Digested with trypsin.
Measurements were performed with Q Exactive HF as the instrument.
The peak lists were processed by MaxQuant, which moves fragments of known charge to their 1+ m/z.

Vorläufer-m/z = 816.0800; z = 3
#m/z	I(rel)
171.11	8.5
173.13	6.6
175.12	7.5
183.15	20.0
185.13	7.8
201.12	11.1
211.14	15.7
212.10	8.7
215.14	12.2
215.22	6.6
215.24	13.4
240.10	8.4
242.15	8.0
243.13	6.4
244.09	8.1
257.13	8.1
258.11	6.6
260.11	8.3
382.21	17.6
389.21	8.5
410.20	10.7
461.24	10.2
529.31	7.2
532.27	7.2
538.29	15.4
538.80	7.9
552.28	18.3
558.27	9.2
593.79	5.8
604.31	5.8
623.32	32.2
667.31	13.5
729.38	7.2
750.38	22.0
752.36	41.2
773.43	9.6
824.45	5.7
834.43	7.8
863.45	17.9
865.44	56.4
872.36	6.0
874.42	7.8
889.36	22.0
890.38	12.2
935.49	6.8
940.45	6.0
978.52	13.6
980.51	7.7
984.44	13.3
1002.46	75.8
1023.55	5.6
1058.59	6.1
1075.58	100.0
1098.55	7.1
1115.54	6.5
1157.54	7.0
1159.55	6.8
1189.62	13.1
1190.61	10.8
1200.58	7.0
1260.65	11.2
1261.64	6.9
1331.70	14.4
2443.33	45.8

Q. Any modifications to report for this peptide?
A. No.

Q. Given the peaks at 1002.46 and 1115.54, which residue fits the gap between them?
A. The interval measures 113.08 and matches leucine or isoleucine (L/I), residue mass 113.08.

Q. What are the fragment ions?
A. 183.15 -> PL-CO internal; 185.13 -> IA internal; 201.12 -> y2-NH3; 211.14 -> PL internal; 212.10 -> NP internal; 215.14 -> LE-CO internal; 242.15 -> QI internal; 243.13 -> LE internal; 244.09 -> DQ internal; 257.13 -> AAN internal; 260.11 -> b2; 389.21 -> y4; 538.29 -> y10++; 552.28 -> y5; 623.32 -> y6; 752.36 -> y7; 865.44 -> y8; 872.36 -> b8-NH3; 889.36 -> b8; 978.52 -> y9; 984.44 -> b9-H2O; 1002.46 -> b9; 1075.58 -> y10; 1115.54 -> b10; 1189.62 -> y11; 1260.65 -> y12; 1331.70 -> y13

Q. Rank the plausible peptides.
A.
- MQGSLEDQIIAANPLLEAYGNAK - 99%

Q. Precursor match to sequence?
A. The m/z should be 816.0809 in theory, so the error is -1.1 ppm.

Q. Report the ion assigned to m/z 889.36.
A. For m/z 889.36, the assignment is b8: the first 8 residues (MQGSLEDQ), charge 1+.